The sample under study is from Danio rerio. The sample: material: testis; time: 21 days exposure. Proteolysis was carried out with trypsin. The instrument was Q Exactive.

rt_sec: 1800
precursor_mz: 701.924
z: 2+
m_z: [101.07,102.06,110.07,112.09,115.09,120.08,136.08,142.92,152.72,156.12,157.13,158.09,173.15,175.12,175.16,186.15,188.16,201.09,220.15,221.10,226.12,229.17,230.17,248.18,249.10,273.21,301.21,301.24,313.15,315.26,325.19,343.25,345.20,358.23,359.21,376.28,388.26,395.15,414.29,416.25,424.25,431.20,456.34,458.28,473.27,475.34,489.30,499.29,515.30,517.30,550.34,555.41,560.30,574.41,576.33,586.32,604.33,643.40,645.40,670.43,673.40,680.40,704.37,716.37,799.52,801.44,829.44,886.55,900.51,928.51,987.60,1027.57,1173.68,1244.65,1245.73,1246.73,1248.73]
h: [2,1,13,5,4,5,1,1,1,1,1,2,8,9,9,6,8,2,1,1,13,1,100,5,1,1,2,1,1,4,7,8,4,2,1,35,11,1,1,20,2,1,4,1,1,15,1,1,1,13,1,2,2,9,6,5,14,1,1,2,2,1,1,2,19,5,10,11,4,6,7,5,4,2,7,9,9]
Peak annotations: y1 at 376.28; y2 at 475.34; y3 at 574.41; y5 at 799.52; y6 at 886.55; y7 at 987.60; b1 at 416.25; b2 at 517.30; b3 at 604.33; b5 at 829.44; b6 at 928.51; b7 at 1027.57; b2-H2O at 499.29; b3-H2O at 586.32; a1 at 388.26; a2 at 489.30; a3 at 576.33; a5 at 801.44; a6 at 900.51; int(SPQ) at 313.15; int(PQV) at 325.19; int(PQVV) at 424.25; imm Q at 101.07; whole tag at 230.17
Best hit: (+229.16)-WTSPQVVK(+229.16) - 99%
Modified residues: a TMT 6/10/11-plex tag on the N-terminus and a TMT 6/10/11-plex tag on K8; Chemical formula: C60[13C]8H109N13[15N]2O16; Bonds covered: 6 of 7; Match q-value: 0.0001; Source protein: Delta-1-pyrroline-5-carboxylate dehydrogenase, mitochondrial (aldh4a1, Q7SY23); Species: Danio rerio; Neutral mass: 1401.833 Da; Order not shown by the fragments: P4-Q5